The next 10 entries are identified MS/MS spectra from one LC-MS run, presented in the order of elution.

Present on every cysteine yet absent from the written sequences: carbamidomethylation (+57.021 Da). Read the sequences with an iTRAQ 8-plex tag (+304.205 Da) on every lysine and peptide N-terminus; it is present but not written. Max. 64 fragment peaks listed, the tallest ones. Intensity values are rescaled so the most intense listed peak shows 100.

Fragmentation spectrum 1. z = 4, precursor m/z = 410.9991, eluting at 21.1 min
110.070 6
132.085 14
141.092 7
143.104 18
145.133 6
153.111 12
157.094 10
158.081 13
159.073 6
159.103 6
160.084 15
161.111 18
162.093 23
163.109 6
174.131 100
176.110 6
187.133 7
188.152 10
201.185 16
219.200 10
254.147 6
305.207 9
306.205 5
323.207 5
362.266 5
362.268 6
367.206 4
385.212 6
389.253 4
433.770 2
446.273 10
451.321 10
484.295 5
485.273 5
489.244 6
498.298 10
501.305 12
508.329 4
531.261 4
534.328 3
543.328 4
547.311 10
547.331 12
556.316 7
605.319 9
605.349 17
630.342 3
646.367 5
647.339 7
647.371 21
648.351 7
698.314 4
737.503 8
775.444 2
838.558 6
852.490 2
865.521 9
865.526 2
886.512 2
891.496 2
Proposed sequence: KEEVTGTLR
Confidence: 90%
Assignments: 389.253 y3, 446.273 y4, 498.298 b3++, 547.311 y5, 737.503 b1, 775.444 y7, 838.558 a2

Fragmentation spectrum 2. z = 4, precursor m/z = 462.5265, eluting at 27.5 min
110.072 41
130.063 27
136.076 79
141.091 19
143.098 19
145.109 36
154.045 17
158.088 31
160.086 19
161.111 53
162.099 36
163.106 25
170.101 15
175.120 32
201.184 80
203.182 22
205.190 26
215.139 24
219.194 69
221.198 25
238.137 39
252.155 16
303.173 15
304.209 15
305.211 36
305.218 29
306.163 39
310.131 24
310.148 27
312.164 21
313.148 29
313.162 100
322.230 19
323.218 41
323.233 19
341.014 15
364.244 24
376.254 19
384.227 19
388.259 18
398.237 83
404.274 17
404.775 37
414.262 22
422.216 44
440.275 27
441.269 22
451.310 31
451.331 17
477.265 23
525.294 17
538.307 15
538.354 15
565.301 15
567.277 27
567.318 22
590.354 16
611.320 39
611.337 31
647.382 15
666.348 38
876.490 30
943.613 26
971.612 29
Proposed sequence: AKYPIVGYTAR
Confidence: 98%
Assignments: 136.076 imm(Y), 175.120 y1, 305.211 intact tag, 376.254 b1, 404.775 b2++, 666.348 y6, 876.490 y8, 943.613 a3, 971.612 b3

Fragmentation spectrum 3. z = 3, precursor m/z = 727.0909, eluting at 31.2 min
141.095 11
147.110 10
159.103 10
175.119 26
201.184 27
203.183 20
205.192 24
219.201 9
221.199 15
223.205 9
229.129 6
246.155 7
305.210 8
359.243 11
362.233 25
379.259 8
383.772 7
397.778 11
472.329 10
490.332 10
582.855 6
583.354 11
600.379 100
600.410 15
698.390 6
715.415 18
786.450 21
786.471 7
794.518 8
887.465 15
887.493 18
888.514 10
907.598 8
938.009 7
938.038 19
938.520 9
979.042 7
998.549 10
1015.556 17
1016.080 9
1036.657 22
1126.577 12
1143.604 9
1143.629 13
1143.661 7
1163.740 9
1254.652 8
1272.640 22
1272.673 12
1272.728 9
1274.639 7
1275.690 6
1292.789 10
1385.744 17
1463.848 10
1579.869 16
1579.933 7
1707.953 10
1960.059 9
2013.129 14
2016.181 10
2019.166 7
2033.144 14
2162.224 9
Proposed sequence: GKIEQQTADQLLAR
Confidence: 99%
Assignments: 175.119 y1, 229.129 y2-NH3, 246.155 y2, 305.210 intact tag, 359.243 y3, 362.233 b1, 397.778 b2++, 472.329 y4, 582.855 b5++, 583.354 y5-NH3, 600.379 y5, 698.390 y6-NH3, 715.415 y6, 786.450 y7, 887.493 y8, 1015.556 y9, 1036.657 b4, 1126.577 y10-NH3, 1143.604 y10, 1254.652 y11-H2O, 1272.640 y11, 1292.789 b6, 1385.744 y12, 1579.869 b9, 1707.953 b10

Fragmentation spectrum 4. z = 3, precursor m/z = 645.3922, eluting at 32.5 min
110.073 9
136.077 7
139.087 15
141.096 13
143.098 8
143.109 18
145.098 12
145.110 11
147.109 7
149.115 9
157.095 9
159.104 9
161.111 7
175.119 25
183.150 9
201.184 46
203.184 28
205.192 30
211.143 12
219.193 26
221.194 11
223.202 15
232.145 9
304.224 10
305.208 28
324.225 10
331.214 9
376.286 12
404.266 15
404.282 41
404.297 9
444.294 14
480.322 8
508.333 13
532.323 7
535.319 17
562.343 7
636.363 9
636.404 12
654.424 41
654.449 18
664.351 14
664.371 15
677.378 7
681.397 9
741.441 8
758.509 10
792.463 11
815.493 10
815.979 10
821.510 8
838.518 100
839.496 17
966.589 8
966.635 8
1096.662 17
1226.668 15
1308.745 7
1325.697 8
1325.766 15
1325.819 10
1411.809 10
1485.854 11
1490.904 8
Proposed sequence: VMEKPSPLLVGR
Confidence: 99%
Assignments: 175.119 y1, 331.214 y3, 376.286 a1, 404.282 b1, 444.294 y4, 480.322 int PLLVG, 535.319 b2, 636.363 a3, 654.424 y6, 664.371 b3, 838.518 y8, 1096.662 b4, 1490.904 b8

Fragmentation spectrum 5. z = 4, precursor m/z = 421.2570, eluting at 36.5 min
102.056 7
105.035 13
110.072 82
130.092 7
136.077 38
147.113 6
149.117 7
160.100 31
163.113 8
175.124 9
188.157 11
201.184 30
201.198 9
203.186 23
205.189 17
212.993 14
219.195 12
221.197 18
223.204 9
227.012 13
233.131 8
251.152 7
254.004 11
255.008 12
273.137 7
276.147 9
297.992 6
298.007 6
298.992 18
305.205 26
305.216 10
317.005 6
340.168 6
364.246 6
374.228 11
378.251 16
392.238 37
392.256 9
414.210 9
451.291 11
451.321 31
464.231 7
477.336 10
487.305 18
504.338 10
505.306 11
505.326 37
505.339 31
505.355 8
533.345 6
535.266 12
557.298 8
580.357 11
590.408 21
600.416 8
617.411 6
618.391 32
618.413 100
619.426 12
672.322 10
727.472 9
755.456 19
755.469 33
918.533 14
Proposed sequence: SILHYIAEK
Confidence: 99%
Assignments: 102.056 imm(E), 110.072 imm(H), 136.077 imm(Y), 364.246 a1, 374.228 y4-NH3++, 392.238 b1, 414.210 int LHY, 451.321 y1, 477.336 a2, 505.326 b2, 580.357 y2, 590.408 a3, 618.413 b3, 727.472 a4, 755.469 b4, 918.533 b5

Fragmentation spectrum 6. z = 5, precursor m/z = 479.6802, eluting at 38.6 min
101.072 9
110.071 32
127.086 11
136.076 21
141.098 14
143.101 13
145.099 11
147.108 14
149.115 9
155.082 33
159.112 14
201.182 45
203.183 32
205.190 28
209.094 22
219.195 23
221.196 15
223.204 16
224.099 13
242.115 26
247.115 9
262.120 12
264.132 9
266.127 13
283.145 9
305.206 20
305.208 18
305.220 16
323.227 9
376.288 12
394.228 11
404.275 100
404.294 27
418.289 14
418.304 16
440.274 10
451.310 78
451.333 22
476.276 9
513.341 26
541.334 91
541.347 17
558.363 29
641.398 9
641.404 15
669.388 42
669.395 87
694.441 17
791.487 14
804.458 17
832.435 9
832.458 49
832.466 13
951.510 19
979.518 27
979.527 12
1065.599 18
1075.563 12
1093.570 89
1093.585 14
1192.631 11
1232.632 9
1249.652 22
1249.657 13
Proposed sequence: VHQYFNVGLIQPGSVK
Confidence: 99%
Assignments: 110.071 imm(H), 127.086 int PG-CO, 136.076 imm(Y), 155.082 int PG, 305.208 intact tag, 376.288 a1, 404.275 b1, 451.310 y1, 476.276 precursor-NH3^5, 513.341 a2, 541.334 b2, 641.404 a3, 669.395 b3, 694.441 y4, 791.487 y5, 804.458 a4, 832.458 b4, 979.527 b5, 1075.563 b6-H2O, 1093.570 b6, 1192.631 b7, 1232.632 b8-NH3, 1249.657 b8

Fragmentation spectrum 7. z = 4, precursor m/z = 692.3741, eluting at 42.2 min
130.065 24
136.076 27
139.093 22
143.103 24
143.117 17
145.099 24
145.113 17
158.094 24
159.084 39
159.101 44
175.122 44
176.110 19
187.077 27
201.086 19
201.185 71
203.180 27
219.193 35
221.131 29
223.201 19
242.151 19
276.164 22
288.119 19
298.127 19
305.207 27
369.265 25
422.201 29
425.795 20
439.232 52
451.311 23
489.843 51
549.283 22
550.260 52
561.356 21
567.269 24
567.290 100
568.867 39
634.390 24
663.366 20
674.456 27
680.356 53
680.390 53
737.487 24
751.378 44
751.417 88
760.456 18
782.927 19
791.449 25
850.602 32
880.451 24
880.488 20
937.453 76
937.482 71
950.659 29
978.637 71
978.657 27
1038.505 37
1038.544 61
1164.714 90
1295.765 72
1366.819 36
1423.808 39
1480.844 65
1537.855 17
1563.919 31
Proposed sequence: KLQWMAGGTFTGEALQYTR
Confidence: 99%
Assignments: 136.076 imm(Y), 158.094 y1-NH3, 175.122 y1, 201.086 int EA, 242.151 int LQ, 276.164 y2, 288.119 int TGE, 369.265 b1++, 422.201 y3-NH3, 425.795 b2++, 439.232 y3, 549.283 y4-H2O, 550.260 y4-NH3, 567.290 y4, 751.417 y6, 782.927 b9-NH3++, 791.449 b9++, 850.602 b2, 880.451 y7, 937.482 y8, 950.659 a3, 978.657 b3, 1038.505 y9, 1164.714 b4, 1295.765 b5, 1366.819 b6, 1423.808 b7, 1480.844 b8, 1563.919 b9-H2O

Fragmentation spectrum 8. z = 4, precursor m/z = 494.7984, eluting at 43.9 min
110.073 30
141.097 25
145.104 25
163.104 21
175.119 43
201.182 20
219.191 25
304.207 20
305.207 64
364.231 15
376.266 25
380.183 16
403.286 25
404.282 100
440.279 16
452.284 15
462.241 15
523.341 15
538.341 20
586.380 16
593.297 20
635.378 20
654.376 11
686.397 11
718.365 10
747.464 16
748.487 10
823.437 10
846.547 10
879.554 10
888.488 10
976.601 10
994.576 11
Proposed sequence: VFPVVHNLLDSK
Confidence: 90%
Assignments: 110.073 imm(H), 404.282 b1, 440.279 y5++, 538.341 y2, 635.378 y3-H2O, 747.464 b4, 846.547 b5, 879.554 y5

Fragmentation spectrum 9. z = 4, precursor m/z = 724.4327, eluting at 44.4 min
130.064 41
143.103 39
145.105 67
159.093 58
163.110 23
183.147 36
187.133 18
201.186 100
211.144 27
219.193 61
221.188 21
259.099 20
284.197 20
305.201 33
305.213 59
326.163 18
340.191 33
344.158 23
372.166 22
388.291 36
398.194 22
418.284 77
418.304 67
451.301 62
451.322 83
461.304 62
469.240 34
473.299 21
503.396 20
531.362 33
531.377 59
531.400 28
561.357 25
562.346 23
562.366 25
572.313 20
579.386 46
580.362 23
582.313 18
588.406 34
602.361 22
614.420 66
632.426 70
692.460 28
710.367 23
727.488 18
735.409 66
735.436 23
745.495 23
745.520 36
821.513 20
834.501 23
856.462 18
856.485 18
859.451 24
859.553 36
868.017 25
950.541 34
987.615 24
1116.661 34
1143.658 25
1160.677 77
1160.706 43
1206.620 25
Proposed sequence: LITINQEWKPIEELQK
Confidence: 99%
Assignments: 159.093 imm(W), 305.213 intact tag, 418.304 b1, 451.322 y1, 531.377 b2, 562.346 y2-NH3, 579.386 y2, 582.313 int PIEEL, 614.420 b3-H2O, 632.426 b3, 692.460 y3, 710.367 int PIEELQ, 727.488 b4-H2O, 745.520 b4, 821.513 y4, 859.553 b5, 868.017 b9++, 950.541 y5, 987.615 b6, 1116.661 b7, 1143.658 y7-NH3, 1160.677 y7

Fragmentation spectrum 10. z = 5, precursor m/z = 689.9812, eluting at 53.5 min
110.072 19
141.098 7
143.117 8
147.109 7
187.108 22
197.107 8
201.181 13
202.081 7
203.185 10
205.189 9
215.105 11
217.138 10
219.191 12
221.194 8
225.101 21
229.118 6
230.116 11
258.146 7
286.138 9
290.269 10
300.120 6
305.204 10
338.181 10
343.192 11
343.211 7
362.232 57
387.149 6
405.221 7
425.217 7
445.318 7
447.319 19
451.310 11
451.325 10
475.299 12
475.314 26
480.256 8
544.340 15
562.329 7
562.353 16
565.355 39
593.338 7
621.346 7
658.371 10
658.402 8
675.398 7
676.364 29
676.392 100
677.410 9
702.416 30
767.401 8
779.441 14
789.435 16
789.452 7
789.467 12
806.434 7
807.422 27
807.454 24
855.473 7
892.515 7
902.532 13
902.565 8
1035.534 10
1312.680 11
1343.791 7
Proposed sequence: GISNMLDVNGLFSLSHITQLVLSHNK
Confidence: 90%
Assignments: 110.072 imm(H), 202.081 int SN, 229.118 int LD, 338.181 int LSH, 343.192 y3-NH3++, 362.232 b1, 447.319 a2, 451.325 y1, 475.314 b2, 480.256 int HITQ, 544.340 b3-H2O, 562.353 b3, 565.355 y2, 658.371 b4-H2O, 676.392 b4, 702.416 y3, 789.435 b5-H2O, 789.452 y4, 807.422 b5, 902.532 y5, 1035.534 b7, 1343.791 y9

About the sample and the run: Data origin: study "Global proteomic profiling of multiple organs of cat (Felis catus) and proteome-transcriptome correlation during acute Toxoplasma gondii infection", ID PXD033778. The specimen is from Felis catus. Recorded for this sample: time: 7 days post-infection. Protein digestion was performed with trypsin. Data were collected on TripleTOF 5600.